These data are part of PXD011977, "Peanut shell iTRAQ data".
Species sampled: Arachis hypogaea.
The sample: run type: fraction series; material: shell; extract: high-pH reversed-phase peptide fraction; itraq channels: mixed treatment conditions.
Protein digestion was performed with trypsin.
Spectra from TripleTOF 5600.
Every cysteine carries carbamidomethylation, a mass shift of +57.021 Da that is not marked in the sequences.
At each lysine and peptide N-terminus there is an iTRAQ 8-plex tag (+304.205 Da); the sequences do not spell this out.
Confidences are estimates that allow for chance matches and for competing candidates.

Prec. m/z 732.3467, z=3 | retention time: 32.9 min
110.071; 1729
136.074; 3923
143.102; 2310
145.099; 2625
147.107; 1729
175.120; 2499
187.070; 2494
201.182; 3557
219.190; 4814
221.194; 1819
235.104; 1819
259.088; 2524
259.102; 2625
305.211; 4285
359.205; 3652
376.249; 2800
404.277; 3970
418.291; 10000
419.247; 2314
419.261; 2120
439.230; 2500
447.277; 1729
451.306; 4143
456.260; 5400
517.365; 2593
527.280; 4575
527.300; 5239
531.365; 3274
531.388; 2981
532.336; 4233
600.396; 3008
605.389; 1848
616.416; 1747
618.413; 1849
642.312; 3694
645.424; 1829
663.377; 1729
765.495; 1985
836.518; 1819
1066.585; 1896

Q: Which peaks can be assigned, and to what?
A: 175.120 y1 +R, 359.205 y3 +PS, 456.260 y4 +P, 527.300 y5 +A, 642.312 y6 +D, 418.291 b1 +L, 531.388 b2 +L, 618.413 b3 +S, 765.495 b4 +F, 836.518 b5 +A, 1066.585 b7 +DD, 439.230 y4-NH3, 600.396 b3-H2O

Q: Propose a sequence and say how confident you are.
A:
- LLSFADDEGDDADAPPSR [99%]

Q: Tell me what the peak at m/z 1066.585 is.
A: m/z 1066.585 is identified as b7, representing the first 7 residues (LLSFADD), charge 1+.

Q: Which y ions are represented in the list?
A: y1, y3, y4, y5 and y6.